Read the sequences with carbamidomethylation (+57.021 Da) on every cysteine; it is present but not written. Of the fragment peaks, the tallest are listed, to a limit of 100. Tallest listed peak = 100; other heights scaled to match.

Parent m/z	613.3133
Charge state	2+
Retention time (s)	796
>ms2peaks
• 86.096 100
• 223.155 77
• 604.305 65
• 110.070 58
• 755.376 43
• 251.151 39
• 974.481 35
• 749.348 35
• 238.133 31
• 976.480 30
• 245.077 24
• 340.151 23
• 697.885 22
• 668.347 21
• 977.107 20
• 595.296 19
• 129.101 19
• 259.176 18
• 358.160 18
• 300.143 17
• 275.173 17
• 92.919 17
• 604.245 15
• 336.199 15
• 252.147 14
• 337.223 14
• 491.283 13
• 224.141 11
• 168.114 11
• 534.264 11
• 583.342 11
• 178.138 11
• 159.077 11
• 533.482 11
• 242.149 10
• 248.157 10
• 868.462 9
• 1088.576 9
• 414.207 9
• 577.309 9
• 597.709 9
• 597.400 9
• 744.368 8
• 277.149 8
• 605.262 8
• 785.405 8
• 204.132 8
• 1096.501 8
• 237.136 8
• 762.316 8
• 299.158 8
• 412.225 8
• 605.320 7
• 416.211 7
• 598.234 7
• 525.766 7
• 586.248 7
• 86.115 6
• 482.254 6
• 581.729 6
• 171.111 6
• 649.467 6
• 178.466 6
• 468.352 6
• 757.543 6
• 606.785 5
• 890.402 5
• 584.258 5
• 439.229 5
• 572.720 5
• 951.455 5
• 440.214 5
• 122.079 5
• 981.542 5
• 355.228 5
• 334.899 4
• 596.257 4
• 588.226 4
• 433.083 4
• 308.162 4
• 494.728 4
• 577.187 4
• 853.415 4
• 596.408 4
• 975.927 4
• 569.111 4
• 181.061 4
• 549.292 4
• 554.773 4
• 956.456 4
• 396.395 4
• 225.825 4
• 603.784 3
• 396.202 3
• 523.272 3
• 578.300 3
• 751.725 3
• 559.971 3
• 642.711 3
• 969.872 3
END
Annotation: 86.096 -> imm L/I | 110.070 -> imm H | 129.101 -> y1-H2O | 204.132 -> y2 | 245.077 -> b2 | 275.173 -> y3 | 340.151 -> b3-H2O | 358.160 -> b3 | 412.225 -> y4 | 491.283 -> y10^2+ | 604.305 -> parent-H2O^2+ | 668.347 -> y7 | 755.376 -> y8 | 868.462 -> y9 | 951.455 -> b9 | 981.542 -> y10
Possible sequences:
1. EDLLSNAAHAGK, secure, 99%
Formula: C51H84N16O19 | Theoretical neutral mass: 1224.6099 Da | Error: +1.8 ppm | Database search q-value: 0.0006 | Protein match: 4-aminobutyrate aminotransferase, mitochondrial (ABAT, A0A5F5PIM6) | Neutral mass: 1224.612 Da | Residues the ladder does not order: E1-D2, N6-A8, G11-K12

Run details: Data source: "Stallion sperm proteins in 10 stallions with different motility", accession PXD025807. The sample under study is from Equus caballus. Sample conditions: material: spermatozoa; method: reversed-phase UHPLC, positive ESI, Q-TOF, auto MS/MS, label-free. The digestion used trypsin. Fragmented by CID.